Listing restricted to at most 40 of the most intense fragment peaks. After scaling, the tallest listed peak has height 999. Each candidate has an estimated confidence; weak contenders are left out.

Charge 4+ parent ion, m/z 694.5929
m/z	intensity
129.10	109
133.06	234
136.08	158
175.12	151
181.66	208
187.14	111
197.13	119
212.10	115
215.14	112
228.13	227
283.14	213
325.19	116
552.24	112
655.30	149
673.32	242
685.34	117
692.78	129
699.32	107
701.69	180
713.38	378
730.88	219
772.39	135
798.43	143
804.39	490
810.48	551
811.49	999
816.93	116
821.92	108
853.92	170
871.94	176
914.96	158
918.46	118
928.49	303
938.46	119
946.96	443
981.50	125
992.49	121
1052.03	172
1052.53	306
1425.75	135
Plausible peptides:
* LTQTNDPLGEVM[+15.9949]AASHIETFKEEAK	0.90
Formula: C119H191N31O43S
Precursor mass error: -0.3 ppm
Bonds covered: 8 of 24
Protein's organism: Mycobacterium tuberculosis
Peaks accounted for:
129.10	109	y1-H2O
133.06	234	?
136.08	158	?
175.12	151	?
181.66	208	?
187.14	111	a2
197.13	119	b2-H2O
212.10	115	?
215.14	112	b2
228.13	227	?
283.14	213	?
325.19	116	b3-H2O
552.24	112	?
655.30	149	b6-H2O
673.32	242	b6
685.34	117	?
692.78	129	?
699.32	107	?
701.69	180	y19 3+
713.38	378	?
730.88	219	y13 2+
772.39	135	y14-CH4SO 2+
798.43	143	?
804.39	490	y14 2+
810.48	551	?
811.49	999	?
816.93	116	?
821.92	108	y15-CH4SO 2+
853.92	170	y15 2+
871.94	176	?
914.96	158	y17-CH4SO 2+
918.46	118	y16 2+
928.49	303	?
938.46	119	?
946.96	443	y17 2+
981.50	125	y8
992.49	121	?
1052.03	172	y19 2+
1052.53	306	y19 2+ M+1
1425.75	135	?

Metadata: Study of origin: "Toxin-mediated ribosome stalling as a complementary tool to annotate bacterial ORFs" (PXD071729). The sample derives from Mycobacterium tuberculosis H37Rv. Digestion: trypsin. Which instrument? Orbitrap Eclipse.